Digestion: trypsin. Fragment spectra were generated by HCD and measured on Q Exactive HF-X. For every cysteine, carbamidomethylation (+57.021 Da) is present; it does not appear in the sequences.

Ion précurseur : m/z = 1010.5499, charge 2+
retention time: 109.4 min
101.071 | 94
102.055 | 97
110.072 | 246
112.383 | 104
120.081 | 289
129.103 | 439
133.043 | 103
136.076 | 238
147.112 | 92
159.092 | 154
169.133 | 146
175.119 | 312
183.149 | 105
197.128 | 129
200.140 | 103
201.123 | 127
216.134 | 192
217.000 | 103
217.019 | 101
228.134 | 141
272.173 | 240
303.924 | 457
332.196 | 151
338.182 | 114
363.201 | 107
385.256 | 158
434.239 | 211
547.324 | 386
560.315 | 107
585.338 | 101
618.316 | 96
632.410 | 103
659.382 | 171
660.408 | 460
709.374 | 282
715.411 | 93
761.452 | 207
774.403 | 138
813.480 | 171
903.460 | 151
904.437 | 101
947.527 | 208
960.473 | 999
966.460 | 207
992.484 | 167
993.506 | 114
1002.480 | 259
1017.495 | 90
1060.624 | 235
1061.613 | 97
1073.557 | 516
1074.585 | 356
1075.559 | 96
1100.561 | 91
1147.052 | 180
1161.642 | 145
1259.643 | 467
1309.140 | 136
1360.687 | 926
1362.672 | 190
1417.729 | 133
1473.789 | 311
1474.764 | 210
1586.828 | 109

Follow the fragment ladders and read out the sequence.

The precursor is at m/z 1010.5499, its charge is 2+, and its neutral mass is 2019.085 Da.

y-ion series, C-terminus onward, starting at 19.018 (water plus a proton):
y1 175.119: +156.101 = R
y(n) 560.315: +385.196 = a gap that this step does not resolve
y(n) 659.382: +99.067 = V
y(n) 774.403: +115.021 = D
y(n) 903.460: +129.057 = E
y(n) 960.473: +57.013 = G
y(n) 1073.557: +113.084 = L/I
y(n) 1259.643: +186.086 = W
y(n) 1360.687: +101.044 = T
y(n) 1473.789: +113.102 = L/I
From the last y ion to the whole peptide (MH+): 546.30 = a gap that this step does not resolve

b series (read from the N-terminus; start 1.007, a proton):
b2 216.134: +215.127 = a gap, perhaps K + S
b3 363.201: +147.067 = F
b4 434.239: +71.038 = A
b5 547.324: +113.085 = L/I
b6 660.408: +113.084 = L/I
b7 761.452: +101.044 = T
b8 947.527: +186.075 = W
b9 1060.624: +113.097 = L/I

The steps fix (215.127 Da)FALLTWLGEDV(385.196 Da)R, where a mass stands for residues that they leave open. Mass does not tell L from I, so L stands for either.

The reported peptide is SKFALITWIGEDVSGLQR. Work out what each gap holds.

The gap of 215.127 is SK, calculated 215.127.
The gap of 385.196 is SGLQ, calculated 385.196.
The peptide's calculated mass is 2019.079 Da.

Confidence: 99%
Peak identities: 960.473 y9+; 1360.687 y12+; 1073.557 y10+; 1259.643 y11+; 660.408 b6+; 547.324 b5+; 175.119 y1+; 1473.789 y13+; 120.081 immonium F; 1060.624 b9+; 434.239 b4+; 947.527 b8+; 761.452 b7+; 216.134 b2+; 659.382 y6+; 159.092 immonium W; 903.460 y8+; 332.196 internal FAL; 774.403 y7+; 1586.828 y14+; 560.315 y5+; 363.201 b3+; 632.410 a6+; 102.055 immonium E; 101.071 immonium Q